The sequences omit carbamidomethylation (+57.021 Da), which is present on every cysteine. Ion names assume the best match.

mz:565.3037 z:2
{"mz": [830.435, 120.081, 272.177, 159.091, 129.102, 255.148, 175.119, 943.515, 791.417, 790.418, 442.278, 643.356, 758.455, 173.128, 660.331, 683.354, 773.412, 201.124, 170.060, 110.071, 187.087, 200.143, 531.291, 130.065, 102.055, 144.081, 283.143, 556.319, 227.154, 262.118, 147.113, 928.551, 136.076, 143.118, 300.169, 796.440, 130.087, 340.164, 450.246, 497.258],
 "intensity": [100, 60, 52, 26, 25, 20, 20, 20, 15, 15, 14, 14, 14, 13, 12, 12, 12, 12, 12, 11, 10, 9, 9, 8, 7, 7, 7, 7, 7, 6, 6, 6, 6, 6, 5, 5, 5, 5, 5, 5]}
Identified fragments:
175.12	y1 +R
531.29	y4 +ENL
660.33	y5 +E
773.41	y6 +L
830.44	y7 +G
943.52	y8 +I
300.17	b2 +WI
272.18	a2
102.06	immonium E
159.09	immonium W
Proposed peptide: WIGLEENLR (prob. 0.99)
Modified residues: none
Calculated monoisotopic mass: 1128.5928 Da
Matched intensity: 43%
Bond coverage: 6 of 8
Source protein: Band 3 anion transport protein (Slc4a1, P04919)
Position in protein: 95-103
Organism: Mus musculus
Measured neutral mass: 1128.593 Da
Termini: one end was not made by the enzyme

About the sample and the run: The sample comes from Mus musculus. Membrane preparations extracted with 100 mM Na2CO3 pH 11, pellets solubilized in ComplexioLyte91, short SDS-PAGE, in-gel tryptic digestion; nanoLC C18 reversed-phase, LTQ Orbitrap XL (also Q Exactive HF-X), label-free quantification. Experimental condition: genotype: wild type; material: spleen; extract: integral membrane fraction (carbonate-extracted); time: adult. Protein digestion was performed with trypsin.